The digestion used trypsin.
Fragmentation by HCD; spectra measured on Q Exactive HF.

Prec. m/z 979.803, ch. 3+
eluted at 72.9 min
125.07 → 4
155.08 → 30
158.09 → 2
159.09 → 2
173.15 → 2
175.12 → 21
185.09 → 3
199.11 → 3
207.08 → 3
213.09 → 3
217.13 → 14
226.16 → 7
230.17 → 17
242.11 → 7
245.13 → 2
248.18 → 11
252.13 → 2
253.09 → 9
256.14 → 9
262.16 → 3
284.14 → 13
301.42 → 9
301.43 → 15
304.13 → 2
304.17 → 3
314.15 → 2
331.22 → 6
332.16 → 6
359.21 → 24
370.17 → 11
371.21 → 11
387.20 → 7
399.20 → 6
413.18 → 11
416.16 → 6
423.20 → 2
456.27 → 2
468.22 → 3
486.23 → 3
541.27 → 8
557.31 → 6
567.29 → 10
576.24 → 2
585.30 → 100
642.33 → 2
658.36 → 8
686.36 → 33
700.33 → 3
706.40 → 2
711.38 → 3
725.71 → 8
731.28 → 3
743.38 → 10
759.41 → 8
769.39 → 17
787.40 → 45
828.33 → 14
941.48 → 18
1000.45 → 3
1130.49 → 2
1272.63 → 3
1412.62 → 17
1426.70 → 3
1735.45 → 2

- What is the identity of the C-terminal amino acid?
  Arginine, written R.

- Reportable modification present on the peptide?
  Yes (a TMT 6/10/11-plex tag on the N-terminus and deamidation on N23).

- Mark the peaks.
  y1 +R at 175.12, y3 +PN[+0.9840] at 387.20, y5 +PT at 585.30, y6 +D at 700.33, y8 +YH at 1000.45, y11 +PWE at 1412.62, b1 +[+229.1629]-E at 359.21, b2 +P at 456.27, b3 +T at 557.31, b4 +E at 686.36, b5 +T at 787.40, b7 +PG at 941.48, b10 +PFS at 1272.63, b12 +PG at 1426.70, y1-NH3 at 158.09, y3-NH3 at 370.17, y5-H2O at 567.29, b5-H2O at 769.39, a1 at 331.22, a4 at 658.36, a5 at 759.41, internal-PG at 155.08, internal-SP at 185.09, internal-PT at 199.11, internal-DP at 213.09, internal-PF-CO at 217.13, internal-SPG at 242.11, internal-PF at 245.13, internal-PGP at 252.13, internal-HD at 253.09, internal-PW-CO at 256.14, internal-PW at 284.14, internal-PFS-H2O at 314.15, internal-PFS at 332.16, internal-PGPF at 399.20, internal-PWE at 413.18, internal-YHD at 416.16, internal-PGPFS at 486.23, internal-PWEY at 576.24, internal-PWEYHD at 828.33, Imm-W at 159.09, tag ion at 230.17

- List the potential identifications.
  [+229.1629]-EPTETPGPFSPGVPWEYHDPTPN[+0.9840]R [confident, 98%]

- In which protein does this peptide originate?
  Leucine-rich repeat-containing protein 7 (Lrrc7, Q80TE7), residues 880 to 903.